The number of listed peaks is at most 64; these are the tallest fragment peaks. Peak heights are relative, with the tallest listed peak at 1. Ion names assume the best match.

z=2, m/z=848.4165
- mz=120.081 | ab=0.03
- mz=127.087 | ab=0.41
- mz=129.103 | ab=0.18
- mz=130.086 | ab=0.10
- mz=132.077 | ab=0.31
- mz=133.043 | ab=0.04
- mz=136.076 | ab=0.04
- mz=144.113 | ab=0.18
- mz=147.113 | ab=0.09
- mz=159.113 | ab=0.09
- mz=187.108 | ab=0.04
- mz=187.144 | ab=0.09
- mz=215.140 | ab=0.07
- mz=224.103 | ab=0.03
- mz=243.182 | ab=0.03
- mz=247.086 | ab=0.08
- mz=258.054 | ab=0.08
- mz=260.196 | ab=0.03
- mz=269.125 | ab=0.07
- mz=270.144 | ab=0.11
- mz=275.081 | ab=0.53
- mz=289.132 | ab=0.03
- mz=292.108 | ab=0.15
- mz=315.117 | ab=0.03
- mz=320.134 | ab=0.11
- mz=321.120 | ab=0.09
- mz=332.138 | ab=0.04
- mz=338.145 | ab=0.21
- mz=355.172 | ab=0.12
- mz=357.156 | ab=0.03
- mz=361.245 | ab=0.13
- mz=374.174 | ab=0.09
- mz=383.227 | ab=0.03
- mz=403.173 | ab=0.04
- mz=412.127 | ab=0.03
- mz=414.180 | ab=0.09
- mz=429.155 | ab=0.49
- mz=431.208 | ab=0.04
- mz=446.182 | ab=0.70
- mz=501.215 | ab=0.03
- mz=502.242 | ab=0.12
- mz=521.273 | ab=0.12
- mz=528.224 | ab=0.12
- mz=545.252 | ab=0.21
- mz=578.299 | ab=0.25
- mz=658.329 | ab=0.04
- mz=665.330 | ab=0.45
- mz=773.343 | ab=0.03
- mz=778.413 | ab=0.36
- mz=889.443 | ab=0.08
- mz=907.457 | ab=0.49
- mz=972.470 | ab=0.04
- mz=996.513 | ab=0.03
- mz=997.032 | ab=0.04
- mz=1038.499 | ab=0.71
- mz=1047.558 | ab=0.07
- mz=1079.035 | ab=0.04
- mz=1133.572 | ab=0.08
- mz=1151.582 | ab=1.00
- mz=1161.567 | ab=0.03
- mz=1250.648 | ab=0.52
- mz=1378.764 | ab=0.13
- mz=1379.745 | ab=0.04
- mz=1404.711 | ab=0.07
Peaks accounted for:
| m/z | ion |
|---|---|
| 129.103 | y1-H2O |
| 130.086 | y1-NH3 |
| 133.043 | immonium C(cam) |
| 147.113 | y1 |
| 187.144 | TL-CO internal |
| 215.140 | TL internal |
| 247.086 | a2 |
| 258.054 | b2-NH3 |
| 260.196 | y2 |
| 275.081 | b2 |
| 332.138 | C[Carbamidomethyl]K[Carbamyl] internal |
| 361.245 | y3 |
| 374.174 | LME internal |
| 429.155 | b3-NH3 |
| 431.208 | C[Carbamidomethyl]K[Carbamyl]V internal |
| 446.182 | b3 |
| 521.273 | y4 |
| 528.224 | b4-NH3 |
| 545.252 | b4 |
| 578.299 | y5 |
| 658.329 | b5 |
| 665.330 | y6 |
| 778.413 | y7 |
| 889.443 | y8-H2O |
| 907.457 | y8 |
| 1038.499 | y9 |
| 1133.572 | y10-H2O |
| 1151.582 | y10 |
| 1250.648 | y11 |
Rank 1: NC[Carbamidomethyl]K[Carbamyl]VLMELSGC[Carbamidomethyl]TLK [fairly confident]
Modified residues: carbamidomethylation on C2, carbamylation on K3 and carbamidomethylation on C11; Chemical formula: C69H122N20O23S3; Mass error: +1.8 ppm; Share of listed intensity explained: 71%; Bonds covered: 12 of 13; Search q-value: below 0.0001; Species: Dreissena polymorpha; Precursor neutral mass: 1694.818 Da; Order not shown by the fragments: N1-C2

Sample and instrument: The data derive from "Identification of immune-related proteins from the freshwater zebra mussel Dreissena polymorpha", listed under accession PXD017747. The analysed material came from Dreissena polymorpha. Digest: trypsin. For these measurements the instrument was Q Exactive HF.